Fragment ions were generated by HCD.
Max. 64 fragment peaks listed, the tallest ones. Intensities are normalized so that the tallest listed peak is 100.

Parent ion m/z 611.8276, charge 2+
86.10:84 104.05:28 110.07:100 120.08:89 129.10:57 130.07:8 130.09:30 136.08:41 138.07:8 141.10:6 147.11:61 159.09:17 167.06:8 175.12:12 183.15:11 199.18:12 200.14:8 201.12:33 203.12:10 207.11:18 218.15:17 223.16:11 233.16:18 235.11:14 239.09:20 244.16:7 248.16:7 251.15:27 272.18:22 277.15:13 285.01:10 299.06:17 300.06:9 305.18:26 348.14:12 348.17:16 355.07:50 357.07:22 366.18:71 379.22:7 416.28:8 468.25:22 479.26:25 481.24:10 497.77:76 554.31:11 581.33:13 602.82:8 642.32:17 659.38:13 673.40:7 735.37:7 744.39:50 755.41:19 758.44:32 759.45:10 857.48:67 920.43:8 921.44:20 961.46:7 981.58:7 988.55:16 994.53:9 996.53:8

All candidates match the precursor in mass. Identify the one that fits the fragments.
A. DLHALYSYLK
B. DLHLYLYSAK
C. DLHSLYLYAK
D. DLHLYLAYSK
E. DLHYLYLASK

Answer: B
b and y ions that find a matching peak: 6 for A, 14 for B, 7 for C, 12 for D and 9 for E.

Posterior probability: 0.99
Peaks accounted for: 147.11: y1, 218.15: y2, 305.18: y3, 468.25: y4, 581.33: y5, 744.39: y6, 857.48: y7, 994.53: y8, 497.77: y8++, 554.31: y9++, 366.18: b3, 479.26: b4, 642.32: b5, 755.41: b6, 129.10: y1-H2O, 130.09: y1-NH3, 200.14: y2-H2O, 201.12: a2, 602.82: p-H2O++, 223.16: int(LH-CO), 251.15: int(LH), 277.15: int(LY), 86.10: imm. L/I, 110.07: imm. H, 136.08: imm. Y